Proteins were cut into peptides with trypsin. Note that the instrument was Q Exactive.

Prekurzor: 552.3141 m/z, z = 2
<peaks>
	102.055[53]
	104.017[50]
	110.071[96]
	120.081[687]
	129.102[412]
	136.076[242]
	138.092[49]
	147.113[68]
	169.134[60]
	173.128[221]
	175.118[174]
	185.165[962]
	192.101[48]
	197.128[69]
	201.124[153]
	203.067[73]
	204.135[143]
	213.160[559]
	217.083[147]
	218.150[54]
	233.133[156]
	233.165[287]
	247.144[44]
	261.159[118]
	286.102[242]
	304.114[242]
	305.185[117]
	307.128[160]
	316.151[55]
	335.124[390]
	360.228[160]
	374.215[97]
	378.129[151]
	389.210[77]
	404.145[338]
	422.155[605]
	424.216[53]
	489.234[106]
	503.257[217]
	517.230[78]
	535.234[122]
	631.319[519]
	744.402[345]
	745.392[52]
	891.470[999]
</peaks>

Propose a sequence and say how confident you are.
LVFLQEQAR
ID confidence: 99%

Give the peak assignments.
- 891.470: y7
- 185.165: a2
- 120.081: imm F
- 213.160: b2
- 631.319: y5
- 744.402: y6
- 233.165: int FL-CO
- 503.257: y4
- 175.118: y1
- 360.228: b3
- 261.159: int FL
- 374.215: y3
- 102.055: imm E
- 247.144: int VF

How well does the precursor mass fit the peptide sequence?
The error is +0.1 ppm relative to the theoretical m/z of 552.3140.

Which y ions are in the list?
y1, y3, y4, y5, y6 and y7.

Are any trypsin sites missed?
None.